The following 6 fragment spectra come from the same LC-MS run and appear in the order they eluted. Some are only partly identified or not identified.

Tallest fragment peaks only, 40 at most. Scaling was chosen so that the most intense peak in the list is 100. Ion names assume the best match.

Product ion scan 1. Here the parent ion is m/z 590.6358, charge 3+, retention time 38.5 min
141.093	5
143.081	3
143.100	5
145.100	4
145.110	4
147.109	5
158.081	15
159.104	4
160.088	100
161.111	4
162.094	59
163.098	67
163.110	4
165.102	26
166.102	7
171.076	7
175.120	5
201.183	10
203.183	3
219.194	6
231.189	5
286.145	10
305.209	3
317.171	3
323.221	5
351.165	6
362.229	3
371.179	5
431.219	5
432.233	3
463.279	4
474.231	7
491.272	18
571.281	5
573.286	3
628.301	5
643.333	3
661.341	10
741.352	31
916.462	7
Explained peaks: 175.120 -> y1 | 474.231 -> y4 | 571.281 -> y5 | 286.145 -> y5^2 | 628.301 -> y6 | 741.352 -> y7 | 371.179 -> y7^2 | 362.229 -> b1 | 491.272 -> b2 | 661.341 -> b4 | 916.462 -> b7 | 643.333 -> b4-18 | 463.279 -> a2 | 305.209 -> tag ion
Top candidate: (itraq8)-GEP(ox)GPTGLP(ox)GPP(ox)GER (0.75)
Measured neutral mass: 1768.886 Da

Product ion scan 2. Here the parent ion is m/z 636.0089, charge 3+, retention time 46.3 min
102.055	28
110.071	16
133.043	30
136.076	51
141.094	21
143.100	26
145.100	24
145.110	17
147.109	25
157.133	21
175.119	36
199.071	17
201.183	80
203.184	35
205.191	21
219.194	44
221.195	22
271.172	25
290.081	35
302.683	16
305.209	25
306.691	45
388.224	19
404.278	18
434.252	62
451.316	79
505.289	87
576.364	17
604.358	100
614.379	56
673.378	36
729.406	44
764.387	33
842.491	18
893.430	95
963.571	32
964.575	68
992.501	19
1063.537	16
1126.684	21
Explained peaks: 451.316 -> y1 | 614.379 -> y2 | 729.406 -> y3 | 842.491 -> y4 | 434.252 -> b1 | 505.289 -> b2 | 604.358 -> b3 | 764.387 -> b4 | 893.430 -> b5 | 992.501 -> b6 | 1063.537 -> b7 | 576.364 -> a3 | 290.081 -> internal C(cam)E | 102.055 -> immonium E | 133.043 -> immonium C(cam) | 136.076 -> immonium Y | 305.209 -> tag ion
Top candidate: (itraq8)-EAVC(cam)EVALDYK(itraq8) isolated at M+1 (0.99)
Bond coverage: 10 of 10
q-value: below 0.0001
Measured neutral mass: 1905.005 Da (M+1 peak)
Stretches of unproven order: none

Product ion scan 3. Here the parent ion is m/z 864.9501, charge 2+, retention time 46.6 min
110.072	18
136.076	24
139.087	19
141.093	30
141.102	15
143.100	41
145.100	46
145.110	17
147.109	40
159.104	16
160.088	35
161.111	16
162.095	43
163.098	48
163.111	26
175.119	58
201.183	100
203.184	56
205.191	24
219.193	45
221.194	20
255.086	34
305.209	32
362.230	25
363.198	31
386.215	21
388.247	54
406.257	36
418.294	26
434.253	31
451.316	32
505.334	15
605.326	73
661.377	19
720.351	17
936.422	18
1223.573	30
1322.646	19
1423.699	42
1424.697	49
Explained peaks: 175.119 -> y1 | 363.198 -> y3 | 605.326 -> y5 | 720.351 -> y6 | 936.422 -> y8 | 1223.573 -> y11 | 1322.646 -> y12 | 406.257 -> b1 | 505.334 -> b2 | 661.377 -> b4-18
Top candidate: (itraq8)-TVSSLSEDLESTR isolated at M+1 (0.99)
Bond coverage: 7 of 12
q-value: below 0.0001
Measured neutral mass: 1727.886 Da (M+1 peak)
Stretches of unproven order: S3-L5, S6-E7, L9-E10, S11-T12

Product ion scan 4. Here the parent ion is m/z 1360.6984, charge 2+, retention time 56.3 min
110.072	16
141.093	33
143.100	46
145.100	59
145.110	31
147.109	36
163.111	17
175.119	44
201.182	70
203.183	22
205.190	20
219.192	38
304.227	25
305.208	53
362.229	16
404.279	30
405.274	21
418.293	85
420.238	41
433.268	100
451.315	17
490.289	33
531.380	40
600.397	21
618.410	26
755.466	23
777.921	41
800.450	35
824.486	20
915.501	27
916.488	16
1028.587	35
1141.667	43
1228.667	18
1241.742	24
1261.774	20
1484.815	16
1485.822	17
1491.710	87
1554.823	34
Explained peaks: 175.119 -> y1 | 1491.710 -> y13 | 433.268 -> b1 | 490.289 -> b2 | 800.450 -> b5 | 1228.667 -> b9 | 405.274 -> a1 | 305.208 -> tag ion
Top candidate: (itraq8)-QGPVNLLSDPEQGVEVTGQYER isolated at M+1 (0.60)
Measured neutral mass: 2719.382 Da (M+1 peak)

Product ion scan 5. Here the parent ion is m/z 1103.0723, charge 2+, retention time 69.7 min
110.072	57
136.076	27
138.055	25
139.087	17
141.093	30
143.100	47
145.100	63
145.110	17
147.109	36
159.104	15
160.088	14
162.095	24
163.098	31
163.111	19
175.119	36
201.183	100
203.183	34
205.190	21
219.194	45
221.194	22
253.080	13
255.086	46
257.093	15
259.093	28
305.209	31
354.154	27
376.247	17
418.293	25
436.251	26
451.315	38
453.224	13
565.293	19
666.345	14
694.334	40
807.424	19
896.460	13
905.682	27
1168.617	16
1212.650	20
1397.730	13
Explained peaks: 175.119 -> y1 | 1168.617 -> y11 | 436.251 -> b1 | 565.293 -> b2 | 694.334 -> b3 | 807.424 -> b4 | 666.345 -> a3 | 110.072 -> immonium H | 305.209 -> tag ion
Top candidate: (itraq8)-MEEIVEGC(cam)TGALHILAR isolated at M+2 (0.80)
Measured neutral mass: 2204.130 Da (M+2 peak)

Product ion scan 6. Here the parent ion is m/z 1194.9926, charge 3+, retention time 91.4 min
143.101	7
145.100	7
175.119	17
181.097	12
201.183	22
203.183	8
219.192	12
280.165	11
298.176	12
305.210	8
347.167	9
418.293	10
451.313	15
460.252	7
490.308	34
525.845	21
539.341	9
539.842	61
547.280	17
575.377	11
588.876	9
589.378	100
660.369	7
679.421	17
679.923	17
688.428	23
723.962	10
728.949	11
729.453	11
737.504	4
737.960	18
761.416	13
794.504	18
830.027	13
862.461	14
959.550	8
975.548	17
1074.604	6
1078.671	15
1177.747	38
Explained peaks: 175.119 -> y1 | 347.167 -> y3 | 460.252 -> y4 | 547.280 -> y5 | 660.369 -> y6 | 761.416 -> y7 | 862.461 -> y8 | 975.548 -> y9 | 1074.604 -> y10 | 737.504 -> b1 | 490.308 -> b3^2 | 1078.671 -> b4 | 539.842 -> b4^2 | 1177.747 -> b5 | 589.378 -> b5^2 | 688.428 -> b7^2 | 737.960 -> b8^2 | 794.504 -> b9^2 | 830.027 -> b10^2 | 679.421 -> b7-18^2 | 679.923 -> b7-17^2 | 728.949 -> b8-18^2 | 729.453 -> b8-17^2 | 280.165 -> internal VPT-18 | 298.176 -> internal VPT | 305.210 -> tag ion
Top candidate: (itraq8)-K(itraq8)QNVVPTVLALGSDVDM(ox)DVLTTLSLGDR isolated at M+2 (0.99)
Bond coverage: 17 of 27
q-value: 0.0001
Measured neutral mass: 3581.956 Da (M+2 peak)
Stretches of unproven order: Q2-N3, P6-T7, L11-D18, G26-D27

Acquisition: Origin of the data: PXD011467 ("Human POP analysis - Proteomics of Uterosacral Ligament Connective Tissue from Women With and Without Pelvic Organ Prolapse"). The sample was sourced from Homo sapiens. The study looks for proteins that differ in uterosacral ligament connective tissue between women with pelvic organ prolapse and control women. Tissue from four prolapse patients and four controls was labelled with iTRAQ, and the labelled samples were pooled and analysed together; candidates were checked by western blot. Tissue ground in liquid nitrogen, extracted in SDS/DTT/Tris buffer at 95 °C with sonication, tryptic digestion, iTRAQ labelling, LC-MS/MS on a Q Exactive. Experimental condition: material: uterosacral ligament connective tissue. Enzyme used for proteolysis: trypsin. Measured on Q Exactive.